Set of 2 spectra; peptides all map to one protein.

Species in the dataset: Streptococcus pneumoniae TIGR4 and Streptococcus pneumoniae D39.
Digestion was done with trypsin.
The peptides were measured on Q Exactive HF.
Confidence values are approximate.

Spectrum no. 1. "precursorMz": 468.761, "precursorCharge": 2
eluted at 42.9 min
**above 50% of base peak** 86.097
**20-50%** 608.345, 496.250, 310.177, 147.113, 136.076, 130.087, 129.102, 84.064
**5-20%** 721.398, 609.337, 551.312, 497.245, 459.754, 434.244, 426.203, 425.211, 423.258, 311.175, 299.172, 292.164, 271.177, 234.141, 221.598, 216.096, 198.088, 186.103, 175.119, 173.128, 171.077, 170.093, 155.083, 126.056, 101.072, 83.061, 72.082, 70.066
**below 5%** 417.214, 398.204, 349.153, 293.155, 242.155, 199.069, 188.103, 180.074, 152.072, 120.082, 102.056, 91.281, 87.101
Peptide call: QSLGGALYK
How sure: very strong
Marked peaks:
imm L/I	86.10
imm L/I isotope	87.10
a1	101.07
y1-H2O	129.10
y1-NH3	130.09
imm Y	136.08
y1	147.11
a2	188.10
b2-H2O	198.09
b2-NH3	199.07
b2	216.10
y2-H2O	292.16
y2-NH3	293.16
int LGGA	299.17
y2	310.18
b3-H2O	311.18
y3	423.26
b5-H2O	425.21
b5-NH3	426.20
prec-H2O 2+	459.75
b6-H2O	496.25
b6-NH3	497.25
y5	551.31
y6	608.35
b7-H2O	609.34

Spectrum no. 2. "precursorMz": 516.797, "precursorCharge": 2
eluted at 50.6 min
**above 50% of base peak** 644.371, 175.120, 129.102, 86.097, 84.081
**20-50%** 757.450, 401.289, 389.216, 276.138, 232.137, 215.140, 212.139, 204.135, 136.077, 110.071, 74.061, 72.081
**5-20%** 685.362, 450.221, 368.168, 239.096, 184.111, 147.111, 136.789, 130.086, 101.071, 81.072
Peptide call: M[+15.9949]KIQDLLR
How sure: very strong
Marked peaks:
imm K-NH3	84.08
imm L/I	86.10
imm Q	101.07
y1	175.12
b2-CH4SO	212.14
b2	276.14
b3	389.22
y3	401.29
y5	644.37
y6	757.45

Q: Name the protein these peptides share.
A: PTS system, fructose specific IIABC components (SPD_0773, A0A0H2ZN94, Streptococcus pneumoniae).

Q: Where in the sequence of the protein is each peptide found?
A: MKIQDLLR (1-8), QSLGGALYK (285-293).

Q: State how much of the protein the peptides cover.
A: 17 of its 650 residues (3%).